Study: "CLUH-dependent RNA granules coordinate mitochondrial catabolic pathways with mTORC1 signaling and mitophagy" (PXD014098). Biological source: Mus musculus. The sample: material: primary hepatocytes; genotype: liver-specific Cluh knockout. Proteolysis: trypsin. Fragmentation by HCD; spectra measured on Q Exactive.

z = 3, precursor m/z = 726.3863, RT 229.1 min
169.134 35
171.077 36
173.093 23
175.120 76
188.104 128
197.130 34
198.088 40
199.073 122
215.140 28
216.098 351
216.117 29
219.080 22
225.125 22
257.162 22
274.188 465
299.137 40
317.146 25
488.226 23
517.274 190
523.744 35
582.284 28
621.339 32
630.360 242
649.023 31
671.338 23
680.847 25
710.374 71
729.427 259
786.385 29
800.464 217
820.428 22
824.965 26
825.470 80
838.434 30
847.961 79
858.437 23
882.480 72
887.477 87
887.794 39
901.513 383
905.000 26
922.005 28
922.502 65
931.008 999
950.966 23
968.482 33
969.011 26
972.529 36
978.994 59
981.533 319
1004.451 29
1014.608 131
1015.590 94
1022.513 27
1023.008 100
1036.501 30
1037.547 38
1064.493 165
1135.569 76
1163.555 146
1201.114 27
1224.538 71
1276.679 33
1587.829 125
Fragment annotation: 175.120 is y1, 274.188 is y2, 517.274 is y4, 630.360 is y5, 729.427 is y6, 800.464 is y7, 901.513 is y8, 824.965 is y15++, 882.480 is y16++, 931.008 is y17++, 981.533 is y18++, 216.098 is b2, 317.146 is b3, 1064.493 is b10, 1163.555 is b11, 257.162 is y2-NH3, 922.005 is y17-H2O++, 922.502 is y17-NH3++, 972.529 is y18-H2O++, 198.088 is b2-H2O, 199.073 is b2-NH3, 299.137 is b3-H2O, 188.104 is a2, 1036.501 is a10, 1135.569 is a11, 173.093 is internal-TA, 197.130 is internal-LT-H2O, 215.140 is internal-LT
Match: NTTPDELLSAVLTAVLQDVR plus a sodium ion in place of a proton (+21.982 Da), site not determined (good)
Observed mass: 2176.137 Da